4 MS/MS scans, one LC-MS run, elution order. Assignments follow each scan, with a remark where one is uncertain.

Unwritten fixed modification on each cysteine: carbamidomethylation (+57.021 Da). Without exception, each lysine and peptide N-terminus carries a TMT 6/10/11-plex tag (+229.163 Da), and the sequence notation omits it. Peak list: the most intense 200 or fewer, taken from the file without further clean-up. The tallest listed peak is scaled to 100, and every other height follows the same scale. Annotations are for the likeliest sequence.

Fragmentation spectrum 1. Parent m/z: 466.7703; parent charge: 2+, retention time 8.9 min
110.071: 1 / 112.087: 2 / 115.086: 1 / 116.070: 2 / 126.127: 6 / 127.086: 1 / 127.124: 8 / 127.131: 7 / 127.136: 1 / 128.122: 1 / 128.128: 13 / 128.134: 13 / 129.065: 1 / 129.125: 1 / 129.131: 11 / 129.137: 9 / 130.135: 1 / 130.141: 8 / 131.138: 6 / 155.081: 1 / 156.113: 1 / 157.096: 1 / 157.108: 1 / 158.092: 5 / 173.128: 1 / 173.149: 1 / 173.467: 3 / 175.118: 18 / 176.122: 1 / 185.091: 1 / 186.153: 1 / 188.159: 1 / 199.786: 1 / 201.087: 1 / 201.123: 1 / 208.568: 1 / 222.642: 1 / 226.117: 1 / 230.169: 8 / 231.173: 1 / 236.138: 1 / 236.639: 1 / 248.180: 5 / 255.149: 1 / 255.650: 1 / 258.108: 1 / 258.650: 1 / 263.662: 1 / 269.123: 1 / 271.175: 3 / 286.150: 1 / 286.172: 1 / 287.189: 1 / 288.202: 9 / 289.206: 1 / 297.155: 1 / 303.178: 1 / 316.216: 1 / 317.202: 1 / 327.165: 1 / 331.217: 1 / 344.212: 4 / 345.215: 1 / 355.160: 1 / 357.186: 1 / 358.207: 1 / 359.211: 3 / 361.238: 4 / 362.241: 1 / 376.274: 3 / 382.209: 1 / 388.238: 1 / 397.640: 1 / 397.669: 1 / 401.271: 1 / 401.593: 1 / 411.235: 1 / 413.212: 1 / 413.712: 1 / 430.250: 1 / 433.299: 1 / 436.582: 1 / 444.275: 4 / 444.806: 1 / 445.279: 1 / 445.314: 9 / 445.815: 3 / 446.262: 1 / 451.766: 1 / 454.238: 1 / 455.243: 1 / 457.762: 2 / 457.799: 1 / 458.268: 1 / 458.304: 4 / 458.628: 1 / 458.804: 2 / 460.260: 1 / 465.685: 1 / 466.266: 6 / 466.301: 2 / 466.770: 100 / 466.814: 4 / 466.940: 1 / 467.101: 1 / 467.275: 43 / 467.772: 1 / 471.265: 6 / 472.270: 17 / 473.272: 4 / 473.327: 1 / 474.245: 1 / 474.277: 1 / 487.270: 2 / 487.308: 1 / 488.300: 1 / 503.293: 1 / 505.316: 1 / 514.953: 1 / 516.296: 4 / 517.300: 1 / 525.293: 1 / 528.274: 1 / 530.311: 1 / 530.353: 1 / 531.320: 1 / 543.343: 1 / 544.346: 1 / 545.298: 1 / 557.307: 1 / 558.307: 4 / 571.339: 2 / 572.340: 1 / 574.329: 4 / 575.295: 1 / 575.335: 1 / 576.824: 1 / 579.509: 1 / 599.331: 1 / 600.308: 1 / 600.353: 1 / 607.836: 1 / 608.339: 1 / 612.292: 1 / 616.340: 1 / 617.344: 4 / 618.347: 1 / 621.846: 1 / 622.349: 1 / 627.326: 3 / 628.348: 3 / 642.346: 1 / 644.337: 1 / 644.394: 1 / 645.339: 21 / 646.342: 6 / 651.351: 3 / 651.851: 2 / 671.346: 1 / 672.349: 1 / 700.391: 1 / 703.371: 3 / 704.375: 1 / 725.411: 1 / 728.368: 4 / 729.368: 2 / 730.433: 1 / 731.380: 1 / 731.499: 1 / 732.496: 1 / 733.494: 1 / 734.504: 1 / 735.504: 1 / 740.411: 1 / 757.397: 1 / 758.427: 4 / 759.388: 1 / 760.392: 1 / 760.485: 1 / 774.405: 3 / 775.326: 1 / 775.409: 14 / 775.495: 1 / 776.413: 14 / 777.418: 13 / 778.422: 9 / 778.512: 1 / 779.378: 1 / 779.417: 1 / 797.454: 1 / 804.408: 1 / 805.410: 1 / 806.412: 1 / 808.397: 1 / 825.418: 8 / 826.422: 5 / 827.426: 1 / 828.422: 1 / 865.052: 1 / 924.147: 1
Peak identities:
175.118  y1
288.202  y2
503.293  y5
574.329  y6
359.211  b1
430.250  b2
487.270  b3
558.307  b4
645.339  b5
758.427  b6
157.108  y1-H2O
158.092  y1-NH3
271.175  y2-NH3
358.207  y3-NH3
557.307  y6-NH3
627.326  b5-H2O
740.411  b6-H2O
331.217  a1
530.311  a4
617.344  a5
457.762  parent-H2O²⁺
466.770  parent²⁺
112.087  imm R-NH3
230.169  whole tag
126.127  reporter
127.124  reporter
127.131  reporter
127.136  reporter
128.122  reporter
128.128  reporter
128.134  reporter
129.125  reporter
129.131  reporter
129.137  reporter
130.135  reporter
130.141  reporter
131.138  reporter
176.122  y1 M+1
231.173  whole tag M+1
289.206  y2 M+1
458.268  parent-H2O²⁺ M+1
575.335  y6 M+1
618.347  a5 M+1
646.342  b5 M+1
Likeliest peptide: EAGASLR
Conf.: moderate, 75%
Not ruled out: none
Probably mixed in: NQVPGAEPAQR, charge 3, m/z 465.92; its peaks: y2 303.178, y4 471.265, b2 472.270, b3 571.339, y5 600.308, y6 671.346, b5 725.411, y7 728.368, y8 825.418

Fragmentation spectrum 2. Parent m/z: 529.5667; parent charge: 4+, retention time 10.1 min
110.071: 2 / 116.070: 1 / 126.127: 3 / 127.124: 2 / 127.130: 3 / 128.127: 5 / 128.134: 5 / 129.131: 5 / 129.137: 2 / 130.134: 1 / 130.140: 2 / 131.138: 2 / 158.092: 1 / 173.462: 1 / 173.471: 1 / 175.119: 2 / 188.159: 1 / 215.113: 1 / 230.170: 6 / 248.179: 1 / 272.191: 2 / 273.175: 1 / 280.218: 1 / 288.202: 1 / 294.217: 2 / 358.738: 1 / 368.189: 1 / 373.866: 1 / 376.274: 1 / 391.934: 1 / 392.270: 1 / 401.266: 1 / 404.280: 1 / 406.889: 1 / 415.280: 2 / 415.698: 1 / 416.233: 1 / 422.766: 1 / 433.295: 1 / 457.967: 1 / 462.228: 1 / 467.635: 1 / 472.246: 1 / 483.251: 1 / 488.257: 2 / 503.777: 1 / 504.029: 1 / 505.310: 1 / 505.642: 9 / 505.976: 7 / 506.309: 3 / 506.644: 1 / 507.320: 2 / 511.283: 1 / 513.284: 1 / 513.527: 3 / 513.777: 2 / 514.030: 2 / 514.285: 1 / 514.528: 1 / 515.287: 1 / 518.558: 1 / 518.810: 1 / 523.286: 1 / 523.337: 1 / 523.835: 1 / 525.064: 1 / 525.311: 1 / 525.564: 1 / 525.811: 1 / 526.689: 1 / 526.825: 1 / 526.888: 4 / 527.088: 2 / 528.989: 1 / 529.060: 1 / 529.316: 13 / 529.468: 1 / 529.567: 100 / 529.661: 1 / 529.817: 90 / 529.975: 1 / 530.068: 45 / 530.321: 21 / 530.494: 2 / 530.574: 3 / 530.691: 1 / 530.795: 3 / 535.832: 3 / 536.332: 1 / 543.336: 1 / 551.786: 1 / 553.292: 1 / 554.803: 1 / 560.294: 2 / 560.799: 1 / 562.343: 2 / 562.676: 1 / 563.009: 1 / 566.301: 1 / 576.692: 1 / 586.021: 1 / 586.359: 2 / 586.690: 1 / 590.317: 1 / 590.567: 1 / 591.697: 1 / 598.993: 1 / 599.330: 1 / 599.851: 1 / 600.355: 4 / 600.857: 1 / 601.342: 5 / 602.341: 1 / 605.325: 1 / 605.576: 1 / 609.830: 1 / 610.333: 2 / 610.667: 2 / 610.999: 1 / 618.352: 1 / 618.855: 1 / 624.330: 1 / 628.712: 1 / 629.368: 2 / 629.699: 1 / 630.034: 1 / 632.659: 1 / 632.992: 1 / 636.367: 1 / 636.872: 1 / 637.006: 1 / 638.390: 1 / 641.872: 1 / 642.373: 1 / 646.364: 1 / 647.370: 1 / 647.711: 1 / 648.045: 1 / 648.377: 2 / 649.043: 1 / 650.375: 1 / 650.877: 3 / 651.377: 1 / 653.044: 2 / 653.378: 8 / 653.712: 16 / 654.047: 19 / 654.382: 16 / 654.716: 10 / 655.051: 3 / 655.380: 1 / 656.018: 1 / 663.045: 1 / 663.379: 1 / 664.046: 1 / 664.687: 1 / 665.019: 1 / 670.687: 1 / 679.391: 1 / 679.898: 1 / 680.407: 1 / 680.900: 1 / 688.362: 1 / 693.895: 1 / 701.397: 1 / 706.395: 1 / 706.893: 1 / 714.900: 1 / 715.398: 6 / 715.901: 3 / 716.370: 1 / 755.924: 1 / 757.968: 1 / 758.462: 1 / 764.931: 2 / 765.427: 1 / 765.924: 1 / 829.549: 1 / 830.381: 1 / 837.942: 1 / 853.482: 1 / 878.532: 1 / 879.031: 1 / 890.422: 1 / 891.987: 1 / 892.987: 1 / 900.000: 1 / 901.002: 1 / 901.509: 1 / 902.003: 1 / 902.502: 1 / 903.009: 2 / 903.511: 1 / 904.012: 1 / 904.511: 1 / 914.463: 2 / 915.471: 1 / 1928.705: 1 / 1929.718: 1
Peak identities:
175.119  y1
488.257  y5
601.342  y6
716.370  y7
914.463  y9
636.367  y10²⁺
294.217  b1²⁺
422.766  b3²⁺
401.266  b4³⁺
757.968  b7²⁺
505.642  b7³⁺
543.336  b8³⁺
562.343  b9³⁺
878.532  b10²⁺
586.021  b10³⁺
628.712  b11³⁺
158.092  y1-NH3
215.113  y2-NH3
525.064  parent-H2O⁴⁺
525.311  parent-NH3⁴⁺
529.567  parent⁴⁺
230.170  whole tag
126.127  reporter
127.124  reporter
127.130  reporter
128.127  reporter
128.134  reporter
129.131  reporter
129.137  reporter
130.134  reporter
130.140  reporter
131.138  reporter
505.976  b7³⁺ M+1
506.309  b7³⁺ M+2
506.644  b7³⁺ M+3
525.564  parent-NH3⁴⁺ M+1
525.811  parent-NH3⁴⁺ M+2
529.817  parent⁴⁺ M+1
530.068  parent⁴⁺ M+2
530.321  parent⁴⁺ M+3
562.676  b9³⁺ M+1
563.009  b9³⁺ M+2
586.359  b10³⁺ M+1
586.690  b10³⁺ M+2
602.341  y6 M+1
636.872  y10²⁺ M+1
879.031  b10²⁺ M+1
915.471  y9 M+1
Likeliest peptide: KQEKPTDLGAQGR
Conf.: high, 95%
Not ruled out: none
Mods: only the fixed ones; Species: Chaetomium thermophilum; Residues the ladder does not order: Q2-E3, P5-T6

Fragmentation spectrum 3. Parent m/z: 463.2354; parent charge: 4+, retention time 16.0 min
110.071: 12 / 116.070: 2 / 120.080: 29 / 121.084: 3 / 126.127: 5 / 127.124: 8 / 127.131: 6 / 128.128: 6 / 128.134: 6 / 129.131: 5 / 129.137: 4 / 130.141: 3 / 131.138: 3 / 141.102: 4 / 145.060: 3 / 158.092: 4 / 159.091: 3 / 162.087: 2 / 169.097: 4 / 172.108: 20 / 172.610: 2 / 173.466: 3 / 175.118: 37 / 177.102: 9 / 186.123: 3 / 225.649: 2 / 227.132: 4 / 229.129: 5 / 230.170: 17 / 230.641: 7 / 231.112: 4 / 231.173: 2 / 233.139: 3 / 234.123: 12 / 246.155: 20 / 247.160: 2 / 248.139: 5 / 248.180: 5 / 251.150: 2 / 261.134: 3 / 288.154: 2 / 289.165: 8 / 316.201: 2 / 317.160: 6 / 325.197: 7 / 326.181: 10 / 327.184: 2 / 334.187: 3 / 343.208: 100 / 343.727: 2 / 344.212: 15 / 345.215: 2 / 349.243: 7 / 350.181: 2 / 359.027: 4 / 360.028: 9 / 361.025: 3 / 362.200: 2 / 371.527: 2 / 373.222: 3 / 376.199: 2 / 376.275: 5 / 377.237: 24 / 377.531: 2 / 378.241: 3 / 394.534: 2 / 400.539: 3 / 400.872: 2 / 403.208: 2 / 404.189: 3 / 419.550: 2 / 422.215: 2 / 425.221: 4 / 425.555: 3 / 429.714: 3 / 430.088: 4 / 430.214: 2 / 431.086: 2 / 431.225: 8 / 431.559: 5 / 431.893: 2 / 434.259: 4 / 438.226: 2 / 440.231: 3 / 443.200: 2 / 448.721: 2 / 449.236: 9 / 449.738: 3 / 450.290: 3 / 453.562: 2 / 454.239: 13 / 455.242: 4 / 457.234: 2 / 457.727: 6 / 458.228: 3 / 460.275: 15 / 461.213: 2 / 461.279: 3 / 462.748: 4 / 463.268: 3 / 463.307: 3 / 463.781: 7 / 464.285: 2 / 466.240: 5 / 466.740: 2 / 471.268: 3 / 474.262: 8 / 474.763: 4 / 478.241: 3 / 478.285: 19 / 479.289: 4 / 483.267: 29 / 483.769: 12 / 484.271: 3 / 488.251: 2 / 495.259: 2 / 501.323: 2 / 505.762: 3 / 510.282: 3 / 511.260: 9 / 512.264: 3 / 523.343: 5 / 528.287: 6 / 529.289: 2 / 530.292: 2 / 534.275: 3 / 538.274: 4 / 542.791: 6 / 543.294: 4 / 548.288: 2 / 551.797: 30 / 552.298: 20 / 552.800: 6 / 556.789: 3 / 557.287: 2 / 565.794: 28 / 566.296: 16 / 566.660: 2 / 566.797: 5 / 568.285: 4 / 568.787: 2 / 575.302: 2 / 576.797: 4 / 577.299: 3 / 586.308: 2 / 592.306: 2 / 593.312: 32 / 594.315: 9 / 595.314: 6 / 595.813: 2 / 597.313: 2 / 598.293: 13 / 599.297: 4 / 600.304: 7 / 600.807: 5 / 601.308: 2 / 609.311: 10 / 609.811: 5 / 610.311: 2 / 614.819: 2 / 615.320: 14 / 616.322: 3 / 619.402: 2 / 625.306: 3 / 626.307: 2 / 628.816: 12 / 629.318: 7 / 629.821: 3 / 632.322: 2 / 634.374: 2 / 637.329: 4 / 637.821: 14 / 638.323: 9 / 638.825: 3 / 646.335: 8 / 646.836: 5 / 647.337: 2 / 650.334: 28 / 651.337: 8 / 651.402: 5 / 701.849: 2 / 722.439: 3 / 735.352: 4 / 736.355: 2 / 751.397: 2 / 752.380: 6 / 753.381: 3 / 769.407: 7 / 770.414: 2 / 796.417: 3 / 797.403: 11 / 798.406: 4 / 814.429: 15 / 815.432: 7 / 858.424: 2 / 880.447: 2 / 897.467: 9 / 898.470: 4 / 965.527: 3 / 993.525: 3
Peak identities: no ion series assigned
Likeliest peptide: no peptide assigned

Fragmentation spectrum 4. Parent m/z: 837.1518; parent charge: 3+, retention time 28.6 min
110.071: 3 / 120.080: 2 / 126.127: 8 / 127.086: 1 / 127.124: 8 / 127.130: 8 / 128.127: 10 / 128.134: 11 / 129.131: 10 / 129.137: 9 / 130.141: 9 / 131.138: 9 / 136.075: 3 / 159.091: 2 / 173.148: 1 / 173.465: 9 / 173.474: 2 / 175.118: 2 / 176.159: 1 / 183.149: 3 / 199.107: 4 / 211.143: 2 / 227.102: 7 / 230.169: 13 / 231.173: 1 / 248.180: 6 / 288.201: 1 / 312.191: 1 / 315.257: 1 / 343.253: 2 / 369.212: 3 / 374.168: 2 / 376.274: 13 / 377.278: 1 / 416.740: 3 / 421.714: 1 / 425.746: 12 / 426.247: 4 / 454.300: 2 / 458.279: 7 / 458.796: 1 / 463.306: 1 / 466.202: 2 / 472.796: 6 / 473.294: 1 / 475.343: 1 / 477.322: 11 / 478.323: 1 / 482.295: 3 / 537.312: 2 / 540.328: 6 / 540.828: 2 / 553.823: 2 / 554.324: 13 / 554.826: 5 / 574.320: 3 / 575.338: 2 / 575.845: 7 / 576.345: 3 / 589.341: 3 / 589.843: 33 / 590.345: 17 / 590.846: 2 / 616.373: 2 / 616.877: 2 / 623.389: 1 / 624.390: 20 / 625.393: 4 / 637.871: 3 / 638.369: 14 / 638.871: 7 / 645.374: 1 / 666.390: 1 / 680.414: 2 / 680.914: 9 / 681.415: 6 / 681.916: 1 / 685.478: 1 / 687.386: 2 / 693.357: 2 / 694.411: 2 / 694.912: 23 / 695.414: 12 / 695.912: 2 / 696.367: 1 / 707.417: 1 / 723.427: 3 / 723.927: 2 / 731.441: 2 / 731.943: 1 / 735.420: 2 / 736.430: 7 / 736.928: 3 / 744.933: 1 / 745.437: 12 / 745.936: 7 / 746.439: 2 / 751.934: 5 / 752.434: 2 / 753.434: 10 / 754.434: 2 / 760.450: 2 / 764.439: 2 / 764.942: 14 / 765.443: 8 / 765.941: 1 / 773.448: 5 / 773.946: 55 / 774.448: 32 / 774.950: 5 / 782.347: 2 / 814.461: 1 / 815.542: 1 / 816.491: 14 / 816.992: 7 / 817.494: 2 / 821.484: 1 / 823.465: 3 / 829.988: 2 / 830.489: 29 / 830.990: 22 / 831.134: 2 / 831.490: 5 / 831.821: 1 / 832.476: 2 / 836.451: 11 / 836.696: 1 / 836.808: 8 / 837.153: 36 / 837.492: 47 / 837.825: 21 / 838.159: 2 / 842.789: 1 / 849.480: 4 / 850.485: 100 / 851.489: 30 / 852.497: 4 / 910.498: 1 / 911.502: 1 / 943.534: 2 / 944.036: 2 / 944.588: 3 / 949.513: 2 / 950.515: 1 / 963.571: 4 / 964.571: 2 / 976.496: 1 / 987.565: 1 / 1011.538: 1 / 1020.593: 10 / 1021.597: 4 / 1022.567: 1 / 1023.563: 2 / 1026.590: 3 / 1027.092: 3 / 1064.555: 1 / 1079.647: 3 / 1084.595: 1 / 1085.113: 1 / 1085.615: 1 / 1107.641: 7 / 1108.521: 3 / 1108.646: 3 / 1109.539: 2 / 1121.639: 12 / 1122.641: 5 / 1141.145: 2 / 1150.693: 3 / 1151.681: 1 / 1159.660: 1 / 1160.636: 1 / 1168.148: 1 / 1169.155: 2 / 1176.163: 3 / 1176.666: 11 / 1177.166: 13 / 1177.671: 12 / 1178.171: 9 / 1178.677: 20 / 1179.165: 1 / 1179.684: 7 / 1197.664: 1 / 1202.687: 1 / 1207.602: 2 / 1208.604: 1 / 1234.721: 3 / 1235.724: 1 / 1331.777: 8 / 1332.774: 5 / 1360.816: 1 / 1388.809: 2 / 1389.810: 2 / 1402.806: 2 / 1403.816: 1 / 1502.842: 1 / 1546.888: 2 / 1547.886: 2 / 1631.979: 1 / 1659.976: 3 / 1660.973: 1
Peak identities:
376.274  y1
477.322  y2
624.390  y3
753.434  y4
850.485  y5
425.746  y5²⁺
963.571  y6
482.295  y6²⁺
1020.593  y7
1121.639  y8
1234.721  y9
1331.777  y10
666.390  y10²⁺
1402.806  y11
1026.590  y14²⁺
343.253  b1
553.823  b5²⁺
589.341  b6²⁺
637.871  b7²⁺
694.411  b8²⁺
744.933  b9²⁺
773.448  b10²⁺
829.988  b11²⁺
735.420  y4-H2O
832.476  y5-H2O
416.740  y5-H2O²⁺
736.430  b9-NH3²⁺
764.439  b10-H2O²⁺
764.942  b10-NH3²⁺
821.484  b11-NH3²⁺
315.257  a1
312.191  PIT internal
369.212  PITG internal
374.168  PEF internal
120.080  imm F
136.075  imm Y
230.169  whole tag
126.127  reporter
127.124  reporter
127.130  reporter
128.127  reporter
128.134  reporter
129.131  reporter
129.137  reporter
130.141  reporter
131.138  reporter
231.173  whole tag M+1
377.278  y1 M+1
426.247  y5²⁺ M+1
478.323  y2 M+1
554.324  b5²⁺ M+1
554.826  b5²⁺ M+2
589.843  b6²⁺ M+1
590.345  b6²⁺ M+2
590.846  b6²⁺ M+3
625.393  y3 M+1
638.369  b7²⁺ M+1
638.871  b7²⁺ M+2
694.912  b8²⁺ M+1
695.414  b8²⁺ M+2
695.912  b8²⁺ M+3
736.928  b9-NH3²⁺ M+1
745.437  b9²⁺ M+1
745.936  b9²⁺ M+2
746.439  b9²⁺ M+3
754.434  y4 M+1
765.443  b10-NH3²⁺ M+1
765.941  b10-NH3²⁺ M+2
773.946  b10²⁺ M+1
774.448  b10²⁺ M+2
774.950  b10²⁺ M+3
830.489  b11²⁺ M+1
830.990  b11²⁺ M+2
831.490  b11²⁺ M+3
851.489  y5 M+1
852.497  y5 M+2
964.571  y6 M+1
1021.597  y7 M+1
1027.092  y14²⁺ M+1
1122.641  y8 M+1
1235.724  y9 M+1
1332.774  y10 M+1
1403.816  y11 M+1
Likeliest peptide: LNKEYAPITGLPEFTK at M+1
Conf.: high, 90%
Not ruled out: none
Mods: only the fixed ones; Residues the ladder does not order: K3-Y5

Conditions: Sample organism: Thermochaetoides thermophila. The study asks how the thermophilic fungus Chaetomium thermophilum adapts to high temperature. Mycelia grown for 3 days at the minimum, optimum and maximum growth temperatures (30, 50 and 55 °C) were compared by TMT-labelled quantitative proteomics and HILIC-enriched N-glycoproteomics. Experimental condition: strain: CGMCC 3.17990; material: mycelium; medium: CCM medium; time: 3 days growth; temperature: 30, 50 and 55 °C mixed in one TMT set; fraction: 11. The peptides come from proteins digested with trypsin. Spectra were recorded on Q Exactive Plus using HCD fragmentation.